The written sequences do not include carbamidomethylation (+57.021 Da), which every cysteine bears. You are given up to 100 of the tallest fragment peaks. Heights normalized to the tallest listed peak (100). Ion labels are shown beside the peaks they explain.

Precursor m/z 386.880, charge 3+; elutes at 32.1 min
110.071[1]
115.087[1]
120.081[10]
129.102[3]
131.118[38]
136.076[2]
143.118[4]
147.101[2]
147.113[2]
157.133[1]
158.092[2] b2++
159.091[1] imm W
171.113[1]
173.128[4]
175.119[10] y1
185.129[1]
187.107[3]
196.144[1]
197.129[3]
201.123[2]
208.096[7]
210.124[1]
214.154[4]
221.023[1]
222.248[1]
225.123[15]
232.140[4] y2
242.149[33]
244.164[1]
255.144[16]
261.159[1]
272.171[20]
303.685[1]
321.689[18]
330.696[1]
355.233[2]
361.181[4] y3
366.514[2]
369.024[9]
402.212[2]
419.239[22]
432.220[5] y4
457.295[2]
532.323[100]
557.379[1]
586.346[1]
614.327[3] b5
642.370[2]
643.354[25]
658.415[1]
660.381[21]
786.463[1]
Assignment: KWALDIAEGR [0.90]
Bond coverage: 6 of 9
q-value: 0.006
Observed mass: 1157.618 Da
Order taken from the database: K1-W2, A3-D5

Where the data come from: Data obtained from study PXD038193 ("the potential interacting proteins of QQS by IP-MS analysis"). The sample was obtained from Arabidopsis thaliana. Experimental condition: material: anthers; time: flower stage 12-15; genotype: QQS overexpression (35S:QQS-Flag); extract: anti-FLAG immunoprecipitation. The digest was prepared with trypsin. Acquisition details: instrument LTQ, fragmentation HCD.